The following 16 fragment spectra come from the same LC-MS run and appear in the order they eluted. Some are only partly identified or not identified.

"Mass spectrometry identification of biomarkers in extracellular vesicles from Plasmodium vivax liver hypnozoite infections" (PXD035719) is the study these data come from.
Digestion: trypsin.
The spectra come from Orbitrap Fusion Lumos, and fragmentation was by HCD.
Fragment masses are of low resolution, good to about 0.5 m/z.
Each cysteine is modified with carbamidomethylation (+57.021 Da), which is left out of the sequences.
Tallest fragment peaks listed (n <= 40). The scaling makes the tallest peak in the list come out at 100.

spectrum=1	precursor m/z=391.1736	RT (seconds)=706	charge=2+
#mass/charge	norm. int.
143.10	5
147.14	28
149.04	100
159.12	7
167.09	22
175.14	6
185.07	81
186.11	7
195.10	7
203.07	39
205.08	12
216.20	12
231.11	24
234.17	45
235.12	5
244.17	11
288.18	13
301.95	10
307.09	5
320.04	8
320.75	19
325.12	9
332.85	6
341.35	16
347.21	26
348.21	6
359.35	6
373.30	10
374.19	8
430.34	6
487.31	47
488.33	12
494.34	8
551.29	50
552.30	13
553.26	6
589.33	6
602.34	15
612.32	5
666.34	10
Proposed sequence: DDGM[+15.9949]LSK
P(correct): 99%
Mass error: +0.4 ppm
Intensity explained: 37%
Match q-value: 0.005
Fragment annotation: y1 147.14 | a2 203.07 | y2-H2O 216.20 | b2 231.11 | y2 234.17 | b3 288.18 | y3 347.21 | y4 494.34 | y5 551.29 | y5 13C 552.30 | y6 666.34

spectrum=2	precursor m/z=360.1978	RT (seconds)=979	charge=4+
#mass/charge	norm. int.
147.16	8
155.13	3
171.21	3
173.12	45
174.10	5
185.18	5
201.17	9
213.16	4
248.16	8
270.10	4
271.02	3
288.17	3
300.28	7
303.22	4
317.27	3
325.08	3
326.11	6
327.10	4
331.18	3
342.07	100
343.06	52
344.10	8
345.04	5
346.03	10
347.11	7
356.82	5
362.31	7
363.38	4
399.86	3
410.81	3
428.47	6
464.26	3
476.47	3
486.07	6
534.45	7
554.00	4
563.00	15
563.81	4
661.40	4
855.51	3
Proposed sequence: unknown

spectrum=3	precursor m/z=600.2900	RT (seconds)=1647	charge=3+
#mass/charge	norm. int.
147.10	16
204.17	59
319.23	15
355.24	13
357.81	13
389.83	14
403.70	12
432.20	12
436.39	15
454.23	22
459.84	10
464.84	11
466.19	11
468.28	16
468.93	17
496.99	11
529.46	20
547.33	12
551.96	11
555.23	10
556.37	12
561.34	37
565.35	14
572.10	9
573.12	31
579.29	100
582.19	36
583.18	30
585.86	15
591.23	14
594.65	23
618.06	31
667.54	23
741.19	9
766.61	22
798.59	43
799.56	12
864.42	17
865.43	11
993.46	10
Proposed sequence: HVRM[+15.9949]EHEGEIVFDGK
P(correct): 99%
Mass error: +0.8 ppm
Intensity explained: 46%
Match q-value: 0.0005
Fragment annotation: y1 147.10 | y2 204.17 | y3 319.23 | b6^2+ 403.70 | y4 466.19 | b7^2+ 468.28 | b8^2+ 496.99 | y5-H2O 547.33 | b14^3+ 551.96 | b9^2+ 561.34 | y5 565.35 | parent-H2O^3+ 594.65 | b10^2+ 618.06 | b11^2+ 667.54 | b12^2+ 741.19 | b13^2+ 798.59 | y8 864.42 | y8 13C 865.43 | y9 993.46

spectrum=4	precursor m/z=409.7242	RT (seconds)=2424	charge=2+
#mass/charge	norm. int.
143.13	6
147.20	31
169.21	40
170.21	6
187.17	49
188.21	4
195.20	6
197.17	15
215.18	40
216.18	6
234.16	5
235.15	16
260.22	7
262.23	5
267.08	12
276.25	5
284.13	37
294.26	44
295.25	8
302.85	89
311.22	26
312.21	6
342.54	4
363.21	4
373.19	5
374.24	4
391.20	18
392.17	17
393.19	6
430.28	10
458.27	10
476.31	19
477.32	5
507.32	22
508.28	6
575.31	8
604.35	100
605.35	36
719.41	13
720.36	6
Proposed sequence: VDPVNFK
P(correct): 80%
Fragment annotation: y1 147.20 | a2 187.17 | b2-H2O 197.17 | b2 215.18 | y2-H2O 276.25 | a3 284.13 | y2 294.26 | y5^2+ 302.85 | b3 312.21 | y3-NH3 391.20 | y4 507.32 | y5 604.35 | y5 13C 605.35 | y6 719.41 | y6 13C 720.36

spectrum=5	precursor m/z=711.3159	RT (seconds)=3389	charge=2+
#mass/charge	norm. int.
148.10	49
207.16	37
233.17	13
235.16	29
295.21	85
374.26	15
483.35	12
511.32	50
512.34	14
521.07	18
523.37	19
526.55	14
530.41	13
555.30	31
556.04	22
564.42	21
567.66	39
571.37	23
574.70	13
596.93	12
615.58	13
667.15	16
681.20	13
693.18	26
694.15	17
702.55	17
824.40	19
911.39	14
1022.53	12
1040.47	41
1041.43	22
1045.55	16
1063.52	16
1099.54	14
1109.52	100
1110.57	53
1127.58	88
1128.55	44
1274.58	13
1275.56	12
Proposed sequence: M[+15.9949]LIHPTDSESFE
P(correct): 99%
Mass error: -0.6 ppm
Intensity explained: 64%
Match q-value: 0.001
Fragment annotation: y1 148.10 | a2 233.17 | y2 295.21 | b3 374.26 | a4 483.35 | b4 or y4 511.32 | b9^2+ 521.07 | b10^2+ 564.42 | parent-H2O^2+ 702.55 | b7 824.40 | y8 911.39 | b9-H2O 1022.53 | b9 1040.47 | b9 13C 1041.43 | a10 1099.54 | b10-H2O 1109.52 | b10-H2O 13C 1110.57 | b10 1127.58 | b10 13C 1128.55 | b11 or y11 1274.58

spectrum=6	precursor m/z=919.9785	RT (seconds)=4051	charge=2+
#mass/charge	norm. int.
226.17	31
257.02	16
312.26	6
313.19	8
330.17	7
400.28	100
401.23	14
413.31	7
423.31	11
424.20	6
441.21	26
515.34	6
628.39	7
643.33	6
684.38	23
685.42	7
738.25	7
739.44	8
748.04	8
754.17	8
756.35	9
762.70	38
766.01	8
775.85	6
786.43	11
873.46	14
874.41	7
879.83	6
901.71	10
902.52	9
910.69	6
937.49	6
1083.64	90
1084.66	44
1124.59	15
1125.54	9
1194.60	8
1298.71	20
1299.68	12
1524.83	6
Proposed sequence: SDLPQSQPISGTLDPGVK
P(correct): 99%
Mass error: +0.2 ppm
Intensity explained: 60%
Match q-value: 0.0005
Fragment annotation: y4 400.28 | y4 13C 401.23 | b4 413.31 | y5 515.34 | b7-H2O 738.25 | b7-NH3 739.44 | b7 756.35 | y15^2+ 762.70 | y8 786.43 | y9 873.46 | y9 13C 874.41 | y11 1083.64 | y11 13C 1084.66 | y13 1298.71 | y13 13C 1299.68

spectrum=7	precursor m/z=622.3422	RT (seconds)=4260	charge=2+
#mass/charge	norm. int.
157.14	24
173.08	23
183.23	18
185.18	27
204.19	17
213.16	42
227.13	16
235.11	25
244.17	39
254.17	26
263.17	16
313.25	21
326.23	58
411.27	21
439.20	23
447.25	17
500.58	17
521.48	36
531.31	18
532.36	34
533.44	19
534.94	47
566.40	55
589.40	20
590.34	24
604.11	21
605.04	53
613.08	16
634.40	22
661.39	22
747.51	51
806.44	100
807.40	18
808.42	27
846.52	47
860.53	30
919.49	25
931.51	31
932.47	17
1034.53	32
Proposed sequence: ALQASALAAWGGK
P(correct): 70%
Fragment annotation: a2 157.14 | b2 185.18 | y2 204.19 | b3 313.25 | y4 447.25 | y6 589.40 | y9 860.53 | y10 931.51 | y10 13C 932.47

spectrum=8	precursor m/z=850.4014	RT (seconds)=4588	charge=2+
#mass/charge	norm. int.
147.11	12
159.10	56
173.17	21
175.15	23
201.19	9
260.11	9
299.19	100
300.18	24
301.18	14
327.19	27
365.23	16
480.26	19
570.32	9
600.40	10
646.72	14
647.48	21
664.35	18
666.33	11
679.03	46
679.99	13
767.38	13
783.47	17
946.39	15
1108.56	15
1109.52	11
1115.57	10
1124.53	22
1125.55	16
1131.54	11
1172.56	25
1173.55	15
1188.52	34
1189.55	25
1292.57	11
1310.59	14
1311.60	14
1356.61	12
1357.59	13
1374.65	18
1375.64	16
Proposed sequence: none found

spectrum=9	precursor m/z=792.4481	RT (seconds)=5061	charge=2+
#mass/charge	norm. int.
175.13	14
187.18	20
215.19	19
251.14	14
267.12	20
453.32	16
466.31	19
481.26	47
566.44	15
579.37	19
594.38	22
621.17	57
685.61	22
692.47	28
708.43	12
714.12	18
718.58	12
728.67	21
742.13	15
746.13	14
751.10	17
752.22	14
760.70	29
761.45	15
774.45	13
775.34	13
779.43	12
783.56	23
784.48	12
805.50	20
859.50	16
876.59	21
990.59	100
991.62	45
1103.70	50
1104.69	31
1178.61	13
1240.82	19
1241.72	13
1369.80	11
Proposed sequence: TLEHINAILLGAYR
P(correct): 99%
Mass error: -0.9 ppm
Intensity explained: 77%
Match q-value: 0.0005
Fragment annotation: y1 175.13 | a2 187.18 | b2 215.19 | a4 453.32 | y4 466.31 | b4 481.26 | a5 566.44 | y5 579.37 | b5 594.38 | y11^2+ 621.17 | y12^2+ 685.61 | y6 692.47 | b6 708.43 | y13^2+ 742.13 | b7-H2O 761.45 | b7 779.43 | parent-H2O^2+ 783.56 | y7 805.50 | y8-NH3 859.50 | y8 876.59 | y9 990.59 | y9 13C 991.62 | y10 1103.70 | y10 13C 1104.69 | y11 1240.82 | y11 13C 1241.72 | y12 1369.80

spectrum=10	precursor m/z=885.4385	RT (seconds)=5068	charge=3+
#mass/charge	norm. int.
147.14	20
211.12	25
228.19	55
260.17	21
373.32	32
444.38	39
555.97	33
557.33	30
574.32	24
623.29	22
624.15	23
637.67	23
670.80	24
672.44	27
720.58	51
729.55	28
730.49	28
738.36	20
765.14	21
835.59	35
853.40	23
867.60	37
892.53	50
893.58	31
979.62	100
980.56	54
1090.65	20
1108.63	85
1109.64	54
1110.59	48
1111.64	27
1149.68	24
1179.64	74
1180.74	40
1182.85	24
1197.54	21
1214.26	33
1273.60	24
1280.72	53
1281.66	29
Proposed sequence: VQEM[+15.9949]IIHDQYTTAESGYDIALLK
P(correct): 99%
Mass error: -0.3 ppm
Intensity explained: 78%
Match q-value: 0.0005
Fragment annotation: y1 147.14 | b2-NH3 211.12 | b2 228.19 | y2 260.17 | y3 373.32 | y4 444.38 | b9^2+ 555.97 | y5 557.33 | b10^2+ 637.67 | y6 672.44 | b12-H2O^2+ 729.55 | b12^2+ 738.36 | b13-H2O^2+ 765.14 | y7 835.59 | b7 867.60 | y8 892.53 | y8 13C 893.58 | y9 979.62 | y9 13C 980.56 | y10-H2O 1090.65 | y10 1108.63 | y10 13C 1109.64 | y20^2+ 1149.68 | y11 1179.64 | y11 13C 1180.74 | y21^2+ 1214.26 | b10 1273.60 | y12 1280.72 | y12 13C 1281.66

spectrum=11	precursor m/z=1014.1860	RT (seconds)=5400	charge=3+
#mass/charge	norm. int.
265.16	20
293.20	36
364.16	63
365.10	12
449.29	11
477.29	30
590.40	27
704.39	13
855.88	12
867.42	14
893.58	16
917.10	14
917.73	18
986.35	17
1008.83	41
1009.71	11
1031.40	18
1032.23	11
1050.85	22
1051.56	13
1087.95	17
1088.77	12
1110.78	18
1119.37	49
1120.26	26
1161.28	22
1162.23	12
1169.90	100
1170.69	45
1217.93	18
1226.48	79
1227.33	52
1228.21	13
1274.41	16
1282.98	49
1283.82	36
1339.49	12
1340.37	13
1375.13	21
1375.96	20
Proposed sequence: YEALLLTHETSIRYLQEIYNSNNQK
P(correct): 99%
Mass error: +2.0 ppm
Intensity explained: 60%
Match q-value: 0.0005
Fragment annotation: a2 265.16 | b2 293.20 | b3 364.16 | b3 13C 365.10 | a4 449.29 | b4 477.29 | y5 or b5 590.40 | y6 704.39 | y21^3+ 855.88 | y7 867.42 | b15-H2O^2+ or y22^3+ 893.58 | y23^3+ or b23-H2O^3+ 917.10 | y16^2+ 986.35 | b17^2+ 1031.40 | y17^2+ 1050.85 | b18^2+ 1087.95 | y18^2+ 1119.37 | y19^2+ 1169.90 | b20^2+ or y20^2+ 1226.48 | y21^2+ 1282.98 | y22^2+ 1339.49

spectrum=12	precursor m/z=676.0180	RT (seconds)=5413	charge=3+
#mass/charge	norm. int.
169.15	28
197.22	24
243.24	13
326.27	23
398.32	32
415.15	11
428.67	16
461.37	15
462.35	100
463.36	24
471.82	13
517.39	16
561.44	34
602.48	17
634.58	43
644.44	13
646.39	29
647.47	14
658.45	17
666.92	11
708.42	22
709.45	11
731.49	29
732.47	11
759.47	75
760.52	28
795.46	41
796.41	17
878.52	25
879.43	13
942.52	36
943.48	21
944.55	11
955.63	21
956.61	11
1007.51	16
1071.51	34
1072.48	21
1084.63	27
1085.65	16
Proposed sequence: GKFALEIPVEFSM[+15.9949]VPM[+15.9949]AK
P(correct): 99%
Mass error: +0.3 ppm
Intensity explained: 76%
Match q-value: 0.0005
Fragment annotation: b2-NH3 169.15 | y7^2+ 398.32 | y4 462.35 | y4 13C 463.36 | y8^2+ 471.82 | b5 517.39 | y5 561.44 | y11^2+ 634.58 | b6 646.39 | b6 13C 647.47 | y6 708.42 | y6 13C 709.45 | a7 731.49 | b7 759.47 | b7 13C 760.52 | y7 795.46 | y7 13C 796.41 | y8 942.52 | y8 13C 943.48 | b9 955.63 | b9 13C 956.61 | y9 1071.51 | y9 13C 1072.48 | b10 1084.63 | b10 13C 1085.65

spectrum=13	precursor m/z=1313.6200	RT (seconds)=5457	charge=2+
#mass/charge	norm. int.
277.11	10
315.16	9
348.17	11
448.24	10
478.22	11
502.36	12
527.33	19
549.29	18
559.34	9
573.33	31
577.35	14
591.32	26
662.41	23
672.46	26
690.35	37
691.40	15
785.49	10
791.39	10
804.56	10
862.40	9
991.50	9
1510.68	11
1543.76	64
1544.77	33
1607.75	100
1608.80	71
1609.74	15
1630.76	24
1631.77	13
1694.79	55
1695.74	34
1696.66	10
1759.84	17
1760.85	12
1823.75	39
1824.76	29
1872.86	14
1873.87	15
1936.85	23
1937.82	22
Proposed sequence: LYAATAVIESPGGEM[+15.9949]EEAELTSWR
P(correct): 99%
Mass error: -0.5 ppm
Intensity explained: 70%
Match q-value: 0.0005
Fragment annotation: b2 277.11 | b3 348.17 | y3 448.24 | b5-H2O 502.36 | y4 549.29 | b6-H2O 573.33 | b6 591.32 | y5 662.41 | b7-H2O 672.46 | b7 690.35 | b7 13C 691.40 | b8-H2O 785.49 | y6 791.39 | y14^2+ 804.56 | y7 862.40 | y8 991.50 | y13 1510.68 | y14 1607.75 | y14 13C 1608.80 | y15 1694.79 | y15 13C 1695.74 | y16 1823.75 | y16 13C 1824.76 | y17 1936.85 | y17 13C 1937.82

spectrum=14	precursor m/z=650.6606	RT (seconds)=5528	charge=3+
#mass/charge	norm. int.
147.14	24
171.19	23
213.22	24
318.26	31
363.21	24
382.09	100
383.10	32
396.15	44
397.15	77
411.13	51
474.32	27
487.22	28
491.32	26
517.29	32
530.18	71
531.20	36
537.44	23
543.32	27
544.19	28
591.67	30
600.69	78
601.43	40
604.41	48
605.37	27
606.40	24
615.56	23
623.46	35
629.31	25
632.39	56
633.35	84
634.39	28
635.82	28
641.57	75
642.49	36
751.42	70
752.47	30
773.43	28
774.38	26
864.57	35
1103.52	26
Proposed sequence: AVM[+15.9949]VSFQSGYLFIQTDK
P(correct): 99%
Mass error: -0.2 ppm
Intensity explained: 35%
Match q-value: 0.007
Fragment annotation: y1 147.14 | b2 171.19 | b3 318.26 | y3 363.21 | y4-NH3 474.32 | y4 491.32 | b10^2+ 544.19 | b11^2+ 600.69 | y5 604.41 | b6-H2O 633.35 | b6-H2O 13C 634.39 | y6 751.42 | y6 13C 752.47 | y7 864.57

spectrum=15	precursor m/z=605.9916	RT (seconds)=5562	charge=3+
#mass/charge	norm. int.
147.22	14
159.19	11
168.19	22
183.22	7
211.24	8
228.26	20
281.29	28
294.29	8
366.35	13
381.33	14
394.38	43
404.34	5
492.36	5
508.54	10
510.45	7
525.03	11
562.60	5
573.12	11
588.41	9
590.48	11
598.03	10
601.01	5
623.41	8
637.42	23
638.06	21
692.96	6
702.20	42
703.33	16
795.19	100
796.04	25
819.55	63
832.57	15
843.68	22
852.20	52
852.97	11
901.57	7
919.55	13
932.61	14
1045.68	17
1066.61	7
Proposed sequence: INWEEEAASRLLGSLK
P(correct): 99%
Mass error: +0.2 ppm
Intensity explained: 41%
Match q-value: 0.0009
Fragment annotation: y1 147.22 | Imm-W 159.19 | b2-NH3 211.24 | b2 228.26 | y4 404.34 | y10^2+ 508.54 | y11^2+ 573.12 | y12^2+ 637.42 | y13-H2O^2+ 692.96 | y13^2+ 702.20 | y14^2+ 795.19 | y15^2+ 852.20

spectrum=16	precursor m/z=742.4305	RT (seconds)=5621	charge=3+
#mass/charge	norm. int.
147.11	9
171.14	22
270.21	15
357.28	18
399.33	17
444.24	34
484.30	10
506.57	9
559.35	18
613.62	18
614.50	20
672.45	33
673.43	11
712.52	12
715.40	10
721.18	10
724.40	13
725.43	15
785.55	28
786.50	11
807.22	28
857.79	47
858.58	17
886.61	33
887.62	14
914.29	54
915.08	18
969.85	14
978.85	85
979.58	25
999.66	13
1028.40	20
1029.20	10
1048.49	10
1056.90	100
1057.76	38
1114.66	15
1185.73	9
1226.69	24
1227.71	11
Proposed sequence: IGVELTGRTLADLTLLDSPIK
P(correct): 99%
Mass error: +0.8 ppm
Intensity explained: 74%
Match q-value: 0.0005
Fragment annotation: y1 147.11 | b2 171.14 | b3 270.21 | y3 357.28 | b4 399.33 | y4 444.24 | y5 559.35 | y6 672.45 | y6 13C 673.43 | b14^2+ 721.18 | y7 785.55 | y7 13C 786.50 | y15^2+ 807.22 | y16^2+ 857.79 | y8 886.61 | y8 13C 887.62 | y17^2+ 914.29 | y18^2+ 978.85 | y9 999.66 | y19^2+ 1028.40 | y20^2+ 1056.90 | y10 1114.66 | y11 1185.73 | b12 1226.69 | b12 13C 1227.71